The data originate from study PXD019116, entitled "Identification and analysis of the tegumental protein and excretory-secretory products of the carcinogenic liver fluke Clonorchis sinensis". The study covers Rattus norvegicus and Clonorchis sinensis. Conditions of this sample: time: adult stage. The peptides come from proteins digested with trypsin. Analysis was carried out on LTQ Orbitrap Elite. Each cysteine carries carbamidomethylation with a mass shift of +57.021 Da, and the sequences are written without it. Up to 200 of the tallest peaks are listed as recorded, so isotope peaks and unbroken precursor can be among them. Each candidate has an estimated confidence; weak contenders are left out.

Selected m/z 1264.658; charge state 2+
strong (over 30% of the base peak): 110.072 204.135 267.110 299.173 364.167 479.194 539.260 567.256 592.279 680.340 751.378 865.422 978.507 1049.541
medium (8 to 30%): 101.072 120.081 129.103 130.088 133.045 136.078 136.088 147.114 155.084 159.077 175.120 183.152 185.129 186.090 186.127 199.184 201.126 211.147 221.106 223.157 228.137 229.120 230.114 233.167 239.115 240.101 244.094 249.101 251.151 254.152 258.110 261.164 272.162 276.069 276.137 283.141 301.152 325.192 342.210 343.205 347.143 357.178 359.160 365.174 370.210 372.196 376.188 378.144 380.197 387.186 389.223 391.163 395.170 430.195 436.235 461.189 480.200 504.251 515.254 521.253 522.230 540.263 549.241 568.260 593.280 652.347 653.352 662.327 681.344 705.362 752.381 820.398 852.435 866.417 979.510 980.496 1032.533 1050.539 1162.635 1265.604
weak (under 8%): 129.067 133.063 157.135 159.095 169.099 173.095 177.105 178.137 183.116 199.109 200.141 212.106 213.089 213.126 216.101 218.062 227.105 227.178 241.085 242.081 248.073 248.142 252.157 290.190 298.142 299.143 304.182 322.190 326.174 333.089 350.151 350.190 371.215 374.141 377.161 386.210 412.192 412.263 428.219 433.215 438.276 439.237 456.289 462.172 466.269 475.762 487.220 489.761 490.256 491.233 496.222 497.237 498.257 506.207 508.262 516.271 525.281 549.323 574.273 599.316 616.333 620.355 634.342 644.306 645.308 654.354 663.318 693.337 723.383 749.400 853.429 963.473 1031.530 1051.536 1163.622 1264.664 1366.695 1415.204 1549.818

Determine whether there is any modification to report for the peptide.
The answer is no.

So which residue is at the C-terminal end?
K = lysine.

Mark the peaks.
147.114  y1
204.135  y2
364.167  y3
479.194  y4
592.279  y5
705.362  y6
852.435  y7
980.496  y8
173.095  b2
301.152  b3
430.195  b4
567.256  b5
680.340  b6
751.378  b7
865.422  b8
978.507  b9
1049.541  b10
1162.635  b11
129.103  y1-H2O
130.088  y1-NH3
186.127  y2-H2O
347.143  y3-NH3
461.189  y4-H2O
462.172  y4-NH3
574.273  y5-H2O
963.473  y8-NH3
155.084  b2-H2O
283.141  b3-H2O
549.241  b5-H2O
662.327  b6-H2O
663.318  b6-NH3
1031.530  b10-H2O
616.333  b12-H2O++
539.260  a5
652.347  a6
723.383  a7
157.135  int. LA-CO
159.077  int. SA
183.116  int. IS-H2O
185.129  int. LA
186.090  int. AN
199.184  int. IL-CO
200.141  int. NL-CO
201.126  int. IS
212.106  int. TQ-H2O
216.101  int. DQ-CO
218.062  int. CG
223.157  int. HL-CO
227.178  int. IL
228.137  int. NL
229.120  int. LD
230.114  int. TQ
233.167  int. FI-CO
239.115  int. EH-CO
240.101  int. QE-H2O
244.094  int. DQ
248.073  int. DC-CO
248.142  int. QF-CO
249.101  int. EH-H2O
251.151  int. HL
254.152  int. AIS-H2O
258.110  int. QE
261.164  int. FI
267.110  int. EH
272.162  int. AIS
276.069  int. DC
276.137  int. QF
299.173  int. LAN
322.190  int. HLA
333.089  int. DCG
357.178  int. LDQ
359.160  int. TQE
370.210  int. ANLA
377.161  int. QEH-H2O
380.197  int. EHL
389.223  int. QFI
391.163  int. DQF
395.170  int. QEH
428.219  int. ALDQ
436.235  int. HLAN
504.251  int. LDQF
101.072  imm. Q
110.072  imm. H
120.081  imm. F
133.045  imm. C(cam)
365.174  y3 isotope
371.215  int. ANLA isotope
480.200  y4 isotope
540.263  a5 isotope
568.260  b5 isotope
593.280  y5 isotope
653.352  a6 isotope
654.354  a6 2nd isotope
681.344  b6 isotope
752.381  b7 isotope
866.417  b8 isotope
979.510  b9 isotope
1050.539  b10 isotope
1051.536  b10 2nd isotope

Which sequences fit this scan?
ATQEHLANLAISALDQFILDCGK
Estimated confidence: secure

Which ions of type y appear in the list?
y1, y2, y3, y4, y5, y6, y7 and y8.

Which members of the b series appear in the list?
b2, b3, b4, b5, b6, b7, b8, b9, b10 and b11.

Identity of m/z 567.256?
m/z 567.256, ion b5, the first 5 residues (ATQEH), charge 1+.

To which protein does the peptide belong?
Myoferlin (CSKR_201251, A0A8T1MNR8, Clonorchis sinensis), residues 663 to 685 (not unique: other genes encoding it, 1).